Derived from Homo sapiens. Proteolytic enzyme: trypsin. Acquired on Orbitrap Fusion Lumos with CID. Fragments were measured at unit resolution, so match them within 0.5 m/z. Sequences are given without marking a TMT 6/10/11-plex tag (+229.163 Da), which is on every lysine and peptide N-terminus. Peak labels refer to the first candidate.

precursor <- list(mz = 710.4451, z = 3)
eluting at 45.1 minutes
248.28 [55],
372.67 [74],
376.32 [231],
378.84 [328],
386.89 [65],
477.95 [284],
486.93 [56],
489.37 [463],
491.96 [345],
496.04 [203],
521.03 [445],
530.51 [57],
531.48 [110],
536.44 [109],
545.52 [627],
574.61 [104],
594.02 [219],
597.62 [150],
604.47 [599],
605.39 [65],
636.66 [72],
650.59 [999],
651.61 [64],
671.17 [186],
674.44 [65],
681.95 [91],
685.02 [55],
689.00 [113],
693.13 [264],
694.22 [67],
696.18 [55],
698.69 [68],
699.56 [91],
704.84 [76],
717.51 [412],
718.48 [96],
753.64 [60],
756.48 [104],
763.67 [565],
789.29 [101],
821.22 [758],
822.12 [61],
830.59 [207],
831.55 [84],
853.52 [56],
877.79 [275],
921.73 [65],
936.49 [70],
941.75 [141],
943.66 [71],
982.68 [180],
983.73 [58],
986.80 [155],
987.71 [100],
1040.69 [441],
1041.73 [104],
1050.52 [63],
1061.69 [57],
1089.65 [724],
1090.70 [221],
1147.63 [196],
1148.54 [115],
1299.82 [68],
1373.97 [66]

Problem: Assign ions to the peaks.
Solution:
mz,ion
650.59,b10++
821.22,b13++
1089.65,b8+
545.52,b8++
604.47,y3+
763.67,b12++
489.37,y2+
521.03,y7++
1040.69,y7+
717.51,y4+
378.84,b5++
877.79,b14++
376.32,y1+
1090.70,b8+ iso1
594.02,b9++
830.59,y5+
496.04,b7++
536.44,b8-H2O++
1041.73,y7+ iso1
756.48,b5+
718.48,y4+ iso1
699.56,y4-H2O+
831.55,y5+ iso1
943.66,y6+
1299.82,b10+
1373.97,y10+
605.39,y3+ iso1
486.93,b7-H2O++

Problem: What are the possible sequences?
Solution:
#1 RLAADFSVPLIIDIK [almost certain]

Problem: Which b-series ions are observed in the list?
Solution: b5, b7, b8, b9, b10, b12, b13 and b14.